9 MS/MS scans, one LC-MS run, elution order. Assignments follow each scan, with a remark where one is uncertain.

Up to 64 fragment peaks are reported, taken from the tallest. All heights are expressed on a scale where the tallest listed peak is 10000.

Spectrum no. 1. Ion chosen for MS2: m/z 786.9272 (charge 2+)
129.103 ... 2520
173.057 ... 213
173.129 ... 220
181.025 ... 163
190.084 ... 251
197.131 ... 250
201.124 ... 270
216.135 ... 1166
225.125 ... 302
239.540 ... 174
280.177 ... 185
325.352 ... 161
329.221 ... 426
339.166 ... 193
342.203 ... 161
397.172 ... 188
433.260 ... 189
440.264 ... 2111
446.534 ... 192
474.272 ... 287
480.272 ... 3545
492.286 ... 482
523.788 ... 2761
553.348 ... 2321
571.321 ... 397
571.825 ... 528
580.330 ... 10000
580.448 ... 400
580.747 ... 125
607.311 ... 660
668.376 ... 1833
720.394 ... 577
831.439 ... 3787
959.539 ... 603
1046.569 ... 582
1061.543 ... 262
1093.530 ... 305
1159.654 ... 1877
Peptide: KELAAQTLEDWLR (55%); something else (45%)
Ion assignments:
129.103 ... 2520 <?>
173.057 ... 213 <?>
173.129 ... 220 <?>
181.025 ... 163 <?>
190.084 ... 251 <?>
197.131 ... 250 <?>
201.124 ... 270 <?>
216.135 ... 1166 <?>
225.125 ... 302 <?>
239.540 ... 174 <?>
280.177 ... 185 <?>
325.352 ... 161 <?>
329.221 ... 426 <?>
339.166 ... 193 <?>
342.203 ... 161 <?>
397.172 ... 188 <?>
433.260 ... 189 <?>
440.264 ... 2111 <?>
446.534 ... 192 <?>
474.272 ... 287 <?>
480.272 ... 3545 <?>
492.286 ... 482 <?>
523.788 ... 2761 <?>
553.348 ... 2321 <?>
571.321 ... 397 <?>
571.825 ... 528 <?>
580.330 ... 10000 <?>
580.448 ... 400 <?>
580.747 ... 125 <?>
607.311 ... 660 <?>
668.376 ... 1833 <?>
720.394 ... 577 <?>
831.439 ... 3787 <y6>
959.539 ... 603 <?>
1046.569 ... 582 <?>
1061.543 ... 262 <?>
1093.530 ... 305 <?>
1159.654 ... 1877 <?>

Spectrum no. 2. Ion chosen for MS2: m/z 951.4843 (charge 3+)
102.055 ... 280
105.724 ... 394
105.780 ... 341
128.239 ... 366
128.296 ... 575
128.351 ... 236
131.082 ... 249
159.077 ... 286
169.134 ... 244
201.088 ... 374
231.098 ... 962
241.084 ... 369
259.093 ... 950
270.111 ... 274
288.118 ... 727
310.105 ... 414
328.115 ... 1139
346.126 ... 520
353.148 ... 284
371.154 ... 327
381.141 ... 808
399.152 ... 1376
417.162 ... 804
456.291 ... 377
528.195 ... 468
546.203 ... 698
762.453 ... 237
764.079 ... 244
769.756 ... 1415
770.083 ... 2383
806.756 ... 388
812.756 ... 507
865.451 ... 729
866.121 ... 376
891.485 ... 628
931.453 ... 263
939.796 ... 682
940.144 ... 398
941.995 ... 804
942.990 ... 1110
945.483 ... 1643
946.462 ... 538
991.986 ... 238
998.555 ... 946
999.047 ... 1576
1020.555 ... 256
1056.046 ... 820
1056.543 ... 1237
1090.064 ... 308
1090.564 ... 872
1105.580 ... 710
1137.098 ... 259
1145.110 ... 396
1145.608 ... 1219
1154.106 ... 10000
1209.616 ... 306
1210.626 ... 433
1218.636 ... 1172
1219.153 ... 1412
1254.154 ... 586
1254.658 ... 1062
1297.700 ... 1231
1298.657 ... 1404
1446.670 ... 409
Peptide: EESAEPVDLTGRPISNHEELQRFAK (90%)
Modified residues: none | Calculated mass: 2851.4100 Da | Matched intensity: 61% | Protein's organism: Acididesulfobacillus acetoxydans
Ion assignments:
102.055 ... 280 <a1>
105.724 ... 394 <?>
105.780 ... 341 <?>
128.239 ... 366 <?>
128.296 ... 575 <?>
128.351 ... 236 <?>
131.082 ... 249 <SA-28 internal>
159.077 ... 286 <SA internal>
169.134 ... 244 <?>
201.088 ... 374 <AE internal>
231.098 ... 962 <a2>
241.084 ... 369 <b2-18>
259.093 ... 950 <b2>
270.111 ... 274 <ESA-18 internal>
288.118 ... 727 <ESA internal>
310.105 ... 414 <?>
328.115 ... 1139 <b3-18>
346.126 ... 520 <b3>
353.148 ... 284 <?>
371.154 ... 327 <?>
381.141 ... 808 <?>
399.152 ... 1376 <b4-18>
417.162 ... 804 <b4>
456.291 ... 377 <?>
528.195 ... 468 <b5-18>
546.203 ... 698 <b5>
762.453 ... 237 <y6>
764.079 ... 244 <?>
769.756 ... 1415 <?>
770.083 ... 2383 <?>
806.756 ... 388 <?>
812.756 ... 507 <?>
865.451 ... 729 <y23(3+)>
866.121 ... 376 <?>
891.485 ... 628 <y15(2+)>
931.453 ... 263 <?>
939.796 ... 682 <?>
940.144 ... 398 <?>
941.995 ... 804 <y16(2+)>
942.990 ... 1110 <?>
945.483 ... 1643 <parent-18(3+)>
946.462 ... 538 <?>
991.986 ... 238 <?>
998.555 ... 946 <y17(2+)>
999.047 ... 1576 <?>
1020.555 ... 256 <y8>
1056.046 ... 820 <y18(2+)>
1056.543 ... 1237 <y18(2+) isotope>
1090.064 ... 308 <?>
1090.564 ... 872 <?>
1105.580 ... 710 <y19(2+)>
1137.098 ... 259 <?>
1145.110 ... 396 <y20-18(2+)>
1145.608 ... 1219 <y20-17(2+)>
1154.106 ... 10000 <y20(2+)>
1209.616 ... 306 <y21-18(2+)>
1210.626 ... 433 <?>
1218.636 ... 1172 <y21(2+)>
1219.153 ... 1412 <?>
1254.154 ... 586 <y22(2+)>
1254.658 ... 1062 <y22(2+) isotope>
1297.700 ... 1231 <?>
1298.657 ... 1404 <?>
1446.670 ... 409 <?>

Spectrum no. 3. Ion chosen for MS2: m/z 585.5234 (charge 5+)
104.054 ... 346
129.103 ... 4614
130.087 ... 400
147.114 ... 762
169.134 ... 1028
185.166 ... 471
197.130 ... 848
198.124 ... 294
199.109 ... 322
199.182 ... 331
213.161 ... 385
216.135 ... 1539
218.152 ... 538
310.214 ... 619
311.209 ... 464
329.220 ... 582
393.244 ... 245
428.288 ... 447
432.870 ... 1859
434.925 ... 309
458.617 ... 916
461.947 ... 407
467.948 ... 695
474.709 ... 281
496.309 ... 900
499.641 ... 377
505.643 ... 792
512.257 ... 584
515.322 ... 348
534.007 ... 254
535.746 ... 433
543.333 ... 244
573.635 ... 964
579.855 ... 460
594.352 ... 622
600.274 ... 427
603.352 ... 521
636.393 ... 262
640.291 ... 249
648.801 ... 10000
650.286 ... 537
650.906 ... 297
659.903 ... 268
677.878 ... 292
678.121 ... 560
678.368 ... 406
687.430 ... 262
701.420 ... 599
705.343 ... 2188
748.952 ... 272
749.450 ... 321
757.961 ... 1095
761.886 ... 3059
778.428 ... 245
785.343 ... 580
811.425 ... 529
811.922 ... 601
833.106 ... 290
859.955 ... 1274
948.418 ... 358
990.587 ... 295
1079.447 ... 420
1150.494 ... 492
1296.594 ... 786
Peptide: LVSPHGGKLTPVLLPESERADYM[Oxidation]AKAK (60%); something else (40%)
Ion assignments:
104.054 ... 346 <imm. M>
129.103 ... 4614 <y1-18>
130.087 ... 400 <y1-17>
147.114 ... 762 <y1>
169.134 ... 1028 <?>
185.166 ... 471 <a2>
197.130 ... 848 <?>
198.124 ... 294 <?>
199.109 ... 322 <?>
199.182 ... 331 <?>
213.161 ... 385 <b2>
216.135 ... 1539 <?>
218.152 ... 538 <y2>
310.214 ... 619 <?>
311.209 ... 464 <?>
329.220 ... 582 <y3-17>
393.244 ... 245 <?>
428.288 ... 447 <?>
432.870 ... 1859 <?>
434.925 ... 309 <?>
458.617 ... 916 <?>
461.947 ... 407 <?>
467.948 ... 695 <?>
474.709 ... 281 <?>
496.309 ... 900 <?>
499.641 ... 377 <?>
505.643 ... 792 <?>
512.257 ... 584 <?>
515.322 ... 348 <?>
534.007 ... 254 <?>
535.746 ... 433 <?>
543.333 ... 244 <?>
573.635 ... 964 <?>
579.855 ... 460 <?>
594.352 ... 622 <?>
600.274 ... 427 <?>
603.352 ... 521 <?>
636.393 ... 262 <?>
640.291 ... 249 <?>
648.801 ... 10000 <?>
650.286 ... 537 <?>
650.906 ... 297 <?>
659.903 ... 268 <?>
677.878 ... 292 <?>
678.121 ... 560 <?>
678.368 ... 406 <?>
687.430 ... 262 <?>
701.420 ... 599 <?>
705.343 ... 2188 <?>
748.952 ... 272 <?>
749.450 ... 321 <?>
757.961 ... 1095 <?>
761.886 ... 3059 <?>
778.428 ... 245 <y21(3+)>
785.343 ... 580 <?>
811.425 ... 529 <?>
811.922 ... 601 <?>
833.106 ... 290 <?>
859.955 ... 1274 <?>
948.418 ... 358 <?>
990.587 ... 295 <b10>
1079.447 ... 420 <?>
1150.494 ... 492 <?>
1296.594 ... 786 <?>

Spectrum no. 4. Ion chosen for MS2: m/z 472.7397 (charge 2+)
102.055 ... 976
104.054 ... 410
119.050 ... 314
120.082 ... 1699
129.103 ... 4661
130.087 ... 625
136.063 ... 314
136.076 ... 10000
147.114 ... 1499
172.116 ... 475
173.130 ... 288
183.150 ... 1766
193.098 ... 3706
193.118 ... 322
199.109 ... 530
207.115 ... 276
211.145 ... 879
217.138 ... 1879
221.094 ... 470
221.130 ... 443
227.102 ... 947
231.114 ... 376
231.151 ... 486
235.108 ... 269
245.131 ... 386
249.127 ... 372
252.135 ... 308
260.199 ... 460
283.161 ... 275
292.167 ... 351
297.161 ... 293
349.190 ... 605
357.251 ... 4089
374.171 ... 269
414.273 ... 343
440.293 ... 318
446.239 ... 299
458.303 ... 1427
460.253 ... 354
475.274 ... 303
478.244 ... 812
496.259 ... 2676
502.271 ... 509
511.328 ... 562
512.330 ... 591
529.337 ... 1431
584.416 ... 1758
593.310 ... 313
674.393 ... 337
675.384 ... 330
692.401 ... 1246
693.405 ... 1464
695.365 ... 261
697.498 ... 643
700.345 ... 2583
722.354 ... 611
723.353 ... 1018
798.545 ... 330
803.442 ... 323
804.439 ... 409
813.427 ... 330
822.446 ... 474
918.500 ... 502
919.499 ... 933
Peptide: no peptide assigned
Some peaks fit a peptide that may have been co-isolated: GYKFPEYATPIK (3+), giving y1 = 147.114 | b2 = 221.094 | y2 = 260.199 | b3 = 349.190 | y3 = 357.251 | b4 = 496.259 | y5 = 529.337 | b5 = 593.310 | y6 = 692.401 | b6 = 722.354

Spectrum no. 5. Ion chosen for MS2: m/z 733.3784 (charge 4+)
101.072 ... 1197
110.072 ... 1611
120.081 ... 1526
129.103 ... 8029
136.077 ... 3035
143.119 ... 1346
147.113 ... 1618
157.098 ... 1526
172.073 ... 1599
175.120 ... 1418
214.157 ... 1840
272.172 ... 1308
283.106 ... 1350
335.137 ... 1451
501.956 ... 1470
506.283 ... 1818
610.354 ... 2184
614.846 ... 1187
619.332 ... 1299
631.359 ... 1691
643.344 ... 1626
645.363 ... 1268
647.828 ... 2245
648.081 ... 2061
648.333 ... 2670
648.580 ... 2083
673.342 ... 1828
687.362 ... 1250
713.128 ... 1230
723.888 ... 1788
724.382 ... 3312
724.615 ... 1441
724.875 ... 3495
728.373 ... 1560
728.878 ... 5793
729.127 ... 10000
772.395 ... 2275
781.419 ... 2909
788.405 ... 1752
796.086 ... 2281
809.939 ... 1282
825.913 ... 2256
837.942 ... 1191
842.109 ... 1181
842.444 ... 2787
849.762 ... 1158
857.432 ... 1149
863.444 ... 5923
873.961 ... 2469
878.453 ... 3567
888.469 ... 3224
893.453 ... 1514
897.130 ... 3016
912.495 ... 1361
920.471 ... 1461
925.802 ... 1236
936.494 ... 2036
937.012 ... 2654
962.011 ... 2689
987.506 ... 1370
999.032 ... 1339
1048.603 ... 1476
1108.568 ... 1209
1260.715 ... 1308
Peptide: QLTPEM[Oxidation]AFHLGQAGAYVLSKEHPHPR (90%)
Modified residues: oxidation on M6 | Calculated mass: 2929.4657 Da | Matched intensity: 44% | Protein's organism: Acididesulfobacillus acetoxydans
Ion assignments:
101.072 ... 1197 <a1>
110.072 ... 1611 <imm. H>
120.081 ... 1526 <imm. F>
129.103 ... 8029 <?>
136.077 ... 3035 <imm. Y>
143.119 ... 1346 <?>
147.113 ... 1618 <?>
157.098 ... 1526 <?>
172.073 ... 1599 <?>
175.120 ... 1418 <y1>
214.157 ... 1840 <a2>
272.172 ... 1308 <y2>
283.106 ... 1350 <?>
335.137 ... 1451 <?>
501.956 ... 1470 <?>
506.283 ... 1818 <y4>
610.354 ... 2184 <?>
614.846 ... 1187 <?>
619.332 ... 1299 <?>
631.359 ... 1691 <?>
643.344 ... 1626 <y5>
645.363 ... 1268 <?>
647.828 ... 2245 <y23(4+)>
648.081 ... 2061 <y23(4+) isotope>
648.333 ... 2670 <y23(4+) 2nd isotope>
648.580 ... 2083 <y23(4+) 3rd isotope>
673.342 ... 1828 <y11-17(2+)>
687.362 ... 1250 <?>
713.128 ... 1230 <?>
723.888 ... 1788 <?>
724.382 ... 3312 <?>
724.615 ... 1441 <?>
724.875 ... 3495 <?>
728.373 ... 1560 <?>
728.878 ... 5793 <parent-18(4+)>
729.127 ... 10000 <parent-17(4+)>
772.395 ... 2275 <y6>
781.419 ... 2909 <y14(2+)>
788.405 ... 1752 <?>
796.086 ... 2281 <?>
809.939 ... 1282 <?>
825.913 ... 2256 <?>
837.942 ... 1191 <?>
842.109 ... 1181 <?>
842.444 ... 2787 <?>
849.762 ... 1158 <?>
857.432 ... 1149 <?>
863.444 ... 5923 <y23(3+)>
873.961 ... 2469 <y16(2+)>
878.453 ... 3567 <?>
888.469 ... 3224 <?>
893.453 ... 1514 <?>
897.130 ... 3016 <y24(3+)>
912.495 ... 1361 <?>
920.471 ... 1461 <?>
925.802 ... 1236 <?>
936.494 ... 2036 <?>
937.012 ... 2654 <?>
962.011 ... 2689 <?>
987.506 ... 1370 <y8>
999.032 ... 1339 <y18(2+)>
1048.603 ... 1476 <?>
1108.568 ... 1209 <?>
1260.715 ... 1308 <?>

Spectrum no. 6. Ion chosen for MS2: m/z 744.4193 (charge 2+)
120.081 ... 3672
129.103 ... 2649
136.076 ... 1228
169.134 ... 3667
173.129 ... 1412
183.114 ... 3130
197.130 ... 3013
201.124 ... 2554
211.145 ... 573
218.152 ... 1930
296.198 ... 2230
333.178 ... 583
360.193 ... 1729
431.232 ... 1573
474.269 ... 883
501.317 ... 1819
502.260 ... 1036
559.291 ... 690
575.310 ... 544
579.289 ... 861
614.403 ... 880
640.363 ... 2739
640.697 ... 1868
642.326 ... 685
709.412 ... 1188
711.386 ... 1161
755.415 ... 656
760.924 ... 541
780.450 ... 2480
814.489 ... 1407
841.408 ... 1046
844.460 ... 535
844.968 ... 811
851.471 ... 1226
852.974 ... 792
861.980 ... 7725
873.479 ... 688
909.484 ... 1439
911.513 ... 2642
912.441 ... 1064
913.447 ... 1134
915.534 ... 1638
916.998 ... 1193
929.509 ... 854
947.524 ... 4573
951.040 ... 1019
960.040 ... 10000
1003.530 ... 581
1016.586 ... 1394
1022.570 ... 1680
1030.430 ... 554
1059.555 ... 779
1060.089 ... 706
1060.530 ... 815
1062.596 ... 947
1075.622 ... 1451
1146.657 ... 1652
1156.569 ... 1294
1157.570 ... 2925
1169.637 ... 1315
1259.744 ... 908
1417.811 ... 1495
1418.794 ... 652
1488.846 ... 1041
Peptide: none found
Some peaks fit a peptide that may have been co-isolated: VTLPVYAAGTLAKPFKELDAK (3+), giving b2 = 201.124 | y2 = 218.152 | y3 = 333.178 | y8 = 947.524 | y10 = 1146.657 | y11 = 1259.744 | y13 = 1417.811 | y14 = 1488.846

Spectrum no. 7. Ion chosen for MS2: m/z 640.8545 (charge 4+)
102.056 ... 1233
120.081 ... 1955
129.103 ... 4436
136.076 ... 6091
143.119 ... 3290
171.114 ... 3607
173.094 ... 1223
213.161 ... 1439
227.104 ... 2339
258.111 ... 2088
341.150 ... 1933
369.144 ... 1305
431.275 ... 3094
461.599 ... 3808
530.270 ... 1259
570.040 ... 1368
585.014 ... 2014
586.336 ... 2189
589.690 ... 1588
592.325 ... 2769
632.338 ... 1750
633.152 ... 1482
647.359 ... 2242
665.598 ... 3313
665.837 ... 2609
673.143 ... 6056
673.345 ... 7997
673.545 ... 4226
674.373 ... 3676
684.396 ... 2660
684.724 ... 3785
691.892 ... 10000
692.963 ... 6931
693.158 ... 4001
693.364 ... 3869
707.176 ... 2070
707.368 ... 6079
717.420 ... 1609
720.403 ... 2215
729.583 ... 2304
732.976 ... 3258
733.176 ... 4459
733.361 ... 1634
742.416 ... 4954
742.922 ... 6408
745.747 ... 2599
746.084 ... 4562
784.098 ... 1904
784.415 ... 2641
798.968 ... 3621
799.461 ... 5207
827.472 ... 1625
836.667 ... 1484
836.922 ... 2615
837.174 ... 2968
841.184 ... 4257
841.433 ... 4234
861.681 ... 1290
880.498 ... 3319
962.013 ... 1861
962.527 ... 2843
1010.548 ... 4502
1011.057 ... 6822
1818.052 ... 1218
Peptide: VAAGEIPYYITPIIERVEDKQR (90%)
Modified residues: none | Calculated mass: 2559.3697 Da | Matched intensity: 31% | Protein's organism: Acididesulfobacillus acetoxydans
Ion assignments:
102.056 ... 1233 <imm. E>
120.081 ... 1955 <?>
129.103 ... 4436 <?>
136.076 ... 6091 <imm. Y>
143.119 ... 3290 <a2>
171.114 ... 3607 <b2>
173.094 ... 1223 <?>
213.161 ... 1439 <?>
227.104 ... 2339 <?>
258.111 ... 2088 <AGE internal>
341.150 ... 1933 <?>
369.144 ... 1305 <?>
431.275 ... 3094 <y3>
461.599 ... 3808 <y11(3+)>
530.270 ... 1259 <?>
570.040 ... 1368 <?>
585.014 ... 2014 <?>
586.336 ... 2189 <?>
589.690 ... 1588 <?>
592.325 ... 2769 <?>
632.338 ... 1750 <?>
633.152 ... 1482 <?>
647.359 ... 2242 <?>
665.598 ... 3313 <?>
665.837 ... 2609 <?>
673.143 ... 6056 <?>
673.345 ... 7997 <?>
673.545 ... 4226 <?>
674.373 ... 3676 <?>
684.396 ... 2660 <?>
684.724 ... 3785 <?>
691.892 ... 10000 <y11(2+)>
692.963 ... 6931 <?>
693.158 ... 4001 <?>
693.364 ... 3869 <?>
707.176 ... 2070 <?>
707.368 ... 6079 <?>
717.420 ... 1609 <?>
720.403 ... 2215 <?>
729.583 ... 2304 <?>
732.976 ... 3258 <?>
733.176 ... 4459 <?>
733.361 ... 1634 <?>
742.416 ... 4954 <y12(2+)>
742.922 ... 6408 <y12(2+) isotope>
745.747 ... 2599 <?>
746.084 ... 4562 <?>
784.098 ... 1904 <?>
784.415 ... 2641 <?>
798.968 ... 3621 <y13(2+)>
799.461 ... 5207 <?>
827.472 ... 1625 <?>
836.667 ... 1484 <?>
836.922 ... 2615 <?>
837.174 ... 2968 <?>
841.184 ... 4257 <?>
841.433 ... 4234 <?>
861.681 ... 1290 <?>
880.498 ... 3319 <y14(2+)>
962.013 ... 1861 <y15(2+)>
962.527 ... 2843 <?>
1010.548 ... 4502 <y16(2+)>
1011.057 ... 6822 <y16(2+) isotope>
1818.052 ... 1218 <?>

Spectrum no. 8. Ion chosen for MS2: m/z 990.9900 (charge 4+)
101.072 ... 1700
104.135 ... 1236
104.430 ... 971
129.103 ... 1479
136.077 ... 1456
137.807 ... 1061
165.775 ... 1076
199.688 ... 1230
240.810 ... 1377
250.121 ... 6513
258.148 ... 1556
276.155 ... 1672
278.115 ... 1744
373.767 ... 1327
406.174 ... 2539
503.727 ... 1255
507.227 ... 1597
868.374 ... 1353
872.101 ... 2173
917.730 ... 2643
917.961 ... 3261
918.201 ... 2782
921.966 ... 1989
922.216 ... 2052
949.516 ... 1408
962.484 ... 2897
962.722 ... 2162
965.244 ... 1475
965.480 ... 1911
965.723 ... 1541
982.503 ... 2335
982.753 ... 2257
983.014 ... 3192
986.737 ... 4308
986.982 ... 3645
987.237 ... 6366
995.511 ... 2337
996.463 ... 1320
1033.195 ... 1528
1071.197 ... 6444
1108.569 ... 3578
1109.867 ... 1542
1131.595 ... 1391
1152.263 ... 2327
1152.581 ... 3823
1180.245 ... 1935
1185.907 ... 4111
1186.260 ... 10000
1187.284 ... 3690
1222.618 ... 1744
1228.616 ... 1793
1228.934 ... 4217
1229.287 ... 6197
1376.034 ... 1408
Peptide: NYQTMLDLNAGKGPVYMRTEEAIANLAKQYEGDEK (60%); something else (40%)
Ion assignments:
101.072 ... 1700 <imm. Q>
104.135 ... 1236 <?>
104.430 ... 971 <?>
129.103 ... 1479 <y1-18>
136.077 ... 1456 <imm. Y>
137.807 ... 1061 <?>
165.775 ... 1076 <?>
199.688 ... 1230 <?>
240.810 ... 1377 <?>
250.121 ... 6513 <a2>
258.148 ... 1556 <y2-18>
276.155 ... 1672 <y2>
278.115 ... 1744 <b2>
373.767 ... 1327 <?>
406.174 ... 2539 <b3>
503.727 ... 1255 <?>
507.227 ... 1597 <b4>
868.374 ... 1353 <y7>
872.101 ... 2173 <?>
917.730 ... 2643 <?>
917.961 ... 3261 <?>
918.201 ... 2782 <?>
921.966 ... 1989 <?>
922.216 ... 2052 <?>
949.516 ... 1408 <?>
962.484 ... 2897 <?>
962.722 ... 2162 <?>
965.244 ... 1475 <?>
965.480 ... 1911 <b26(3+)>
965.723 ... 1541 <?>
982.503 ... 2335 <?>
982.753 ... 2257 <?>
983.014 ... 3192 <?>
986.737 ... 4308 <parent-17(4+)>
986.982 ... 3645 <parent-17(4+) isotope>
987.237 ... 6366 <parent-17(4+) 2nd isotope>
995.511 ... 2337 <?>
996.463 ... 1320 <y8>
1033.195 ... 1528 <?>
1071.197 ... 6444 <?>
1108.569 ... 3578 <y30(3+)>
1109.867 ... 1542 <?>
1131.595 ... 1391 <?>
1152.263 ... 2327 <?>
1152.581 ... 3823 <?>
1180.245 ... 1935 <?>
1185.907 ... 4111 <y32(3+)>
1186.260 ... 10000 <?>
1187.284 ... 3690 <?>
1222.618 ... 1744 <?>
1228.616 ... 1793 <y33(3+)>
1228.934 ... 4217 <?>
1229.287 ... 6197 <?>
1376.034 ... 1408 <?>

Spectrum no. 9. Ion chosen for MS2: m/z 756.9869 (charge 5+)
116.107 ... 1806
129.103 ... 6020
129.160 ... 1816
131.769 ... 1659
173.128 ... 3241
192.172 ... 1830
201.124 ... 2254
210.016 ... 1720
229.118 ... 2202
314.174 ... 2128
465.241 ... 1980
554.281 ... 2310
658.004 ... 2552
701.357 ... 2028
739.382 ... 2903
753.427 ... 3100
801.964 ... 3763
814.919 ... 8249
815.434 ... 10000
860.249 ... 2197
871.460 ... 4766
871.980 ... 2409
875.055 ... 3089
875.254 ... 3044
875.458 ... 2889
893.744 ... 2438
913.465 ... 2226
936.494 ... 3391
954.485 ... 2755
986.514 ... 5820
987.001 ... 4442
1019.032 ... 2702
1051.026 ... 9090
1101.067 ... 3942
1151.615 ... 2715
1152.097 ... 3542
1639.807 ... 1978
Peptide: VDVPAAWAGAAEEAAATVETELPAFIRDVHNKM[Oxidation]ER (60%); something else (40%)
Ion assignments:
116.107 ... 1806 <?>
129.103 ... 6020 <?>
129.160 ... 1816 <?>
131.769 ... 1659 <?>
173.128 ... 3241 <?>
192.172 ... 1830 <?>
201.124 ... 2254 <?>
210.016 ... 1720 <?>
229.118 ... 2202 <?>
314.174 ... 2128 <b3>
465.241 ... 1980 <y7(2+)>
554.281 ... 2310 <?>
658.004 ... 2552 <y16(3+)>
701.357 ... 2028 <?>
739.382 ... 2903 <b7>
753.427 ... 3100 <?>
801.964 ... 3763 <?>
814.919 ... 8249 <y13(2+)>
815.434 ... 10000 <?>
860.249 ... 2197 <?>
871.460 ... 4766 <y14(2+)>
871.980 ... 2409 <?>
875.055 ... 3089 <?>
875.254 ... 3044 <?>
875.458 ... 2889 <?>
893.744 ... 2438 <?>
913.465 ... 2226 <?>
936.494 ... 3391 <?>
954.485 ... 2755 <?>
986.514 ... 5820 <y16(2+)>
987.001 ... 4442 <?>
1019.032 ... 2702 <y17-64(2+)>
1051.026 ... 9090 <y17(2+)>
1101.067 ... 3942 <?>
1151.615 ... 2715 <?>
1152.097 ... 3542 <?>
1639.807 ... 1978 <?>

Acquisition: organism=Acididesulfobacillus acetoxydans. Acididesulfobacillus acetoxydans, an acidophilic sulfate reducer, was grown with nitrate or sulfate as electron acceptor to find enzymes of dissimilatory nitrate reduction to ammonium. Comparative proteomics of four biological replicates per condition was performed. Proteins were proteolysed with trypsin. The measurements used Orbitrap Exploris 480 as the mass spectrometer and HCD for fragmentation.